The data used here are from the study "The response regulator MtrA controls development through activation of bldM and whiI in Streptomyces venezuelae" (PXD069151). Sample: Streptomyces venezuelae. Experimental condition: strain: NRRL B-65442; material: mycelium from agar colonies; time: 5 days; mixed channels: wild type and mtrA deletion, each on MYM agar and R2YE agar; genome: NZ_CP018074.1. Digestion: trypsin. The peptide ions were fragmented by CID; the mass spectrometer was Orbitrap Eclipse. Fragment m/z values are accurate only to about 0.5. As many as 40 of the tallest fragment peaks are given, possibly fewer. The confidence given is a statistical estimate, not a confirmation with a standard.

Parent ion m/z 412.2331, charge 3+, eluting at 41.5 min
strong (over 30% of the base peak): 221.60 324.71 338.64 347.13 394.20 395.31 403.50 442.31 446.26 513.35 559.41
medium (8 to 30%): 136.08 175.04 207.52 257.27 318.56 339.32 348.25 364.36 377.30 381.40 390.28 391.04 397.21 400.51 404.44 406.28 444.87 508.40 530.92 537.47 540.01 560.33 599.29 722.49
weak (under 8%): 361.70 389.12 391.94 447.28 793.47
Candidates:
#1 (tmtpro)-HAYLVGDR (near certain, 99%)
Formula: C49[13C]7H88N14[15N]2O15 | Mass error: -1.3 ppm | Matched intensity: 65% | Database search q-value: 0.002 | Order not fixed by the main ion series: G6-D7
Annotation:
- 175.04: y1
- 347.13: y3
- 446.26: y4
- 559.41: y5
- 722.49: y6
- 361.70: y6(2+)
- 793.47: y7
- 397.21: y7(2+)
- 442.31: b1
- 221.60: b1(2+)
- 513.35: b2
- 257.27: b2(2+)
- 338.64: b3(2+)
- 395.31: b4(2+)
- 444.87: b5(2+)
- 530.92: b7(2+)
- 406.28: precursor-H2O(3+)
- 136.08: Y immonium
- 447.28: y4 M+1
- 560.33: y5 M+1